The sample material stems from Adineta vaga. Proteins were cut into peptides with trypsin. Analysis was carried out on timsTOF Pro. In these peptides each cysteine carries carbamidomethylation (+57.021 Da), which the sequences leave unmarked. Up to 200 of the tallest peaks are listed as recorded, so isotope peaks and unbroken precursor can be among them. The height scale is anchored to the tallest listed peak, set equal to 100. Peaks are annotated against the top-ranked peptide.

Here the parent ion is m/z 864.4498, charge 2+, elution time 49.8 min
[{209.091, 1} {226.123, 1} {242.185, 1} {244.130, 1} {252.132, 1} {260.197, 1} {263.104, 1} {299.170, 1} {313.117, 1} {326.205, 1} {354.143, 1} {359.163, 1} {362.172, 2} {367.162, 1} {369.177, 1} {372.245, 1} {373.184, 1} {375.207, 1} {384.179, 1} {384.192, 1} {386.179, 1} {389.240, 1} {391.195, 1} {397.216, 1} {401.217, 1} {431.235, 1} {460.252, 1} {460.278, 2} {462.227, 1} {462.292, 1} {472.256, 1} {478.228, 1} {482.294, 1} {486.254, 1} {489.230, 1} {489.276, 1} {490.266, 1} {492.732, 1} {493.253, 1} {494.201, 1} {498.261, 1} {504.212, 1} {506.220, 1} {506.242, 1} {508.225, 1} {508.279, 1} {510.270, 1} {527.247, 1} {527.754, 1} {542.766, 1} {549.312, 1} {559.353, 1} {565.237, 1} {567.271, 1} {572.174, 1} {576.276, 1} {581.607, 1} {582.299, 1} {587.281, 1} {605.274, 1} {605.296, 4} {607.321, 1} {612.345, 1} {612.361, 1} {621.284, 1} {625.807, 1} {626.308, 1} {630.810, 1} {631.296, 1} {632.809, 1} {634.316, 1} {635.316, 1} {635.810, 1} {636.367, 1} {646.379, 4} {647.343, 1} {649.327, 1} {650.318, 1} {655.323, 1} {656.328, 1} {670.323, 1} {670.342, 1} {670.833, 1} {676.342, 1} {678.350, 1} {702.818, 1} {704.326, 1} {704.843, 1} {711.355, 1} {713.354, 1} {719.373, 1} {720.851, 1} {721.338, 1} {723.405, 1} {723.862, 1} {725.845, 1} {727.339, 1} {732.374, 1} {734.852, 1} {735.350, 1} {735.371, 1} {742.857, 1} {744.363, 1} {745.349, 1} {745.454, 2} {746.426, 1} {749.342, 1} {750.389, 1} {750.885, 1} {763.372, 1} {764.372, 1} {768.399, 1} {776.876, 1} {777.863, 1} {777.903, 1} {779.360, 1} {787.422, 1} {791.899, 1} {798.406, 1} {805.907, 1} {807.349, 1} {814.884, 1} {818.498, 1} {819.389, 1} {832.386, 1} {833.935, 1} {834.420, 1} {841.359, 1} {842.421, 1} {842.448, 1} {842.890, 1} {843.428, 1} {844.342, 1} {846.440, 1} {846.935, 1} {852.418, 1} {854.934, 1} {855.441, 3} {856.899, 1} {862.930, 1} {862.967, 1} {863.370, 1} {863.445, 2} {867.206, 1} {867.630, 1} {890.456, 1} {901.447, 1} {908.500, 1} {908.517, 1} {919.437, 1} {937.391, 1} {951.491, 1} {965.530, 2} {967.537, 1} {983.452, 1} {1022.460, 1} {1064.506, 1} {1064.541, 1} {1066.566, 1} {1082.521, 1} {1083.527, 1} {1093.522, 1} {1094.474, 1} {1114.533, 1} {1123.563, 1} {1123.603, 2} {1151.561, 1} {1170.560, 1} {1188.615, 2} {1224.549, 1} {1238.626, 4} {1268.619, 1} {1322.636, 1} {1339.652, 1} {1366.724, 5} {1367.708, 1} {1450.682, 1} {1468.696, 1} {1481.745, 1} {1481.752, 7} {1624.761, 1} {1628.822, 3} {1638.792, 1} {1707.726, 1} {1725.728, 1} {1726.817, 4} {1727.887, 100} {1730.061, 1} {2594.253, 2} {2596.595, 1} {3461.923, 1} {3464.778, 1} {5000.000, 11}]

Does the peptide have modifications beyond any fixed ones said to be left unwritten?
No, none.

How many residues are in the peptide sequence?
A total of 16 residues.

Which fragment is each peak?
260.20: y_2 +LK
389.24: y_3 +E
460.28: y_4 +A
646.38: y_6 +SV
745.45: y_7 +V
908.52: y_8 +Y
965.53: y_9 +G
1123.60: y_11 +GT
1238.63: y_12 +D
1366.72: y_13 +K
1481.75: y_14 +D
1628.82: y_15 +F
362.17: b_3 +VFD
490.27: b_4 +K
605.30: b_5 +D
983.45: b_9
1082.52: b_10 +V
1268.62: b_12 +SV
1339.65: b_13 +A
1468.70: b_14 +E
734.85: b_14(2+)
242.19: y_2-18
732.37: y_14-18(2+)
805.91: y_15-18(2+)
472.26: b_4-18
587.28: b_5-18
745.35: b_7-18
1064.51: b_10-18
576.28: b_11-18(2+)
625.81: b_12-18(2+)
1322.64: b_13-17
1450.68: b_14-18
725.85: b_14-18(2+)
855.44: p-18(2+)
1727.89: p
626.31: b_12-18(2+) iso1
1083.53: b_10 iso1

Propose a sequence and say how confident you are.
VFDKDGTGYVSVAELK
Conf.: near certain, 99%

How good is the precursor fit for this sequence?
The calculated m/z is 864.4462, so the error is +4.2 ppm.

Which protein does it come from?
EF-hand domain-containing protein (JYZ213_LOCUS38582, A0A815LTT1, Adineta steineri), residues 97 to 112 (other genes whose proteins hold it: 4).

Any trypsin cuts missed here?
1, C-terminal to K4.

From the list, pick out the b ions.
b3, b4, b5, b9, b10, b12, b13 and b14.